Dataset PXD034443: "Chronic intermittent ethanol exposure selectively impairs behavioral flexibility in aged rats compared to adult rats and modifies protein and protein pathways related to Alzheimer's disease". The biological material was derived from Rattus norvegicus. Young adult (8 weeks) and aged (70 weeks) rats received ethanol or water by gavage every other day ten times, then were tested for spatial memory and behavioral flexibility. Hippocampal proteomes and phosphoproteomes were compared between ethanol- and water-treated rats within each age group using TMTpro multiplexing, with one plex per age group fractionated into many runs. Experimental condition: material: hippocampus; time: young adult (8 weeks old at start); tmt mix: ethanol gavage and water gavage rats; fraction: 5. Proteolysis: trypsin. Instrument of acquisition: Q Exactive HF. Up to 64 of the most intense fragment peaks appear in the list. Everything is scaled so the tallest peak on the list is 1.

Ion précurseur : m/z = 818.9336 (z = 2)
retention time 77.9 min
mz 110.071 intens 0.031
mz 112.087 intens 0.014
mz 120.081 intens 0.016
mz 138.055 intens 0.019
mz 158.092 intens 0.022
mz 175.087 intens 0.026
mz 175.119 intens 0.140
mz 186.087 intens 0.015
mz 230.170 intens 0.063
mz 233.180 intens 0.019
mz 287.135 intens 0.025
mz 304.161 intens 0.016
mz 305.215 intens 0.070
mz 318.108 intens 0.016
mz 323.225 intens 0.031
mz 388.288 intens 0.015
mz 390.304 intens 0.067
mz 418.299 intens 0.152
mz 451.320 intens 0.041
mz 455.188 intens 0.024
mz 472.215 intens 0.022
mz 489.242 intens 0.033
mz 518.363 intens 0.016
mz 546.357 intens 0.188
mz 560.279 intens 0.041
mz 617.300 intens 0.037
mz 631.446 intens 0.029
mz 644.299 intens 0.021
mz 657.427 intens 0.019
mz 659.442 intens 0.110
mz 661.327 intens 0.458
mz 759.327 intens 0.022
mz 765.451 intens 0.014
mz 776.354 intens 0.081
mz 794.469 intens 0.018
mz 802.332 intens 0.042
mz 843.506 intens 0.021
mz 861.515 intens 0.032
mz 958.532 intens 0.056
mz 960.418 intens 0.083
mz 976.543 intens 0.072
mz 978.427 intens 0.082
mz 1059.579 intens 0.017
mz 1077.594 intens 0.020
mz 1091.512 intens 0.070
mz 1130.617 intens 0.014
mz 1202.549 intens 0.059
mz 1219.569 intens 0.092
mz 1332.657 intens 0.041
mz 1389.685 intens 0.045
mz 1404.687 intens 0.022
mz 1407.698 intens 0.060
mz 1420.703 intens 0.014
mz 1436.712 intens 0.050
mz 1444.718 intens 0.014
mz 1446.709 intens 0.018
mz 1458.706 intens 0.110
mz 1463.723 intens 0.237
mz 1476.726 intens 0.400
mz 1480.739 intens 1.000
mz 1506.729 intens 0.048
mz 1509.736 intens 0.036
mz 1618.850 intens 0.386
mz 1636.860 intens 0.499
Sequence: [TMTpro]-LQIW[Oxidation]DTAGQER, probability 0.70 or [TMTpro]-LQLW[Oxidation]DTAGQER, probability 0.15 or anything else, probability 0.15
The I/L forms fit the peaks equally well.
Neutral mass: 1635.853 Da
Fragment assignments under the best match:
175.119	y1
304.161	y2
489.242	y4
560.279	y5
661.327	y6
776.354	y7
978.427	y8
1091.512	y9
1219.569	y10
418.299	b1
546.357	b2
659.442	b3
861.515	b4
976.543	b5
1077.594	b6
158.092	y1-NH3
287.135	y2-NH3
472.215	y4-NH3
644.299	y6-NH3
759.327	y7-NH3
960.418	y8-H2O
1202.549	y10-NH3
843.506	b4-H2O
958.532	b5-H2O
1059.579	b6-H2O
1130.617	b7-H2O
390.304	a1
518.363	a2
631.446	a3
1636.860	precursor
112.087	immonium R-NH3
305.215	whole tag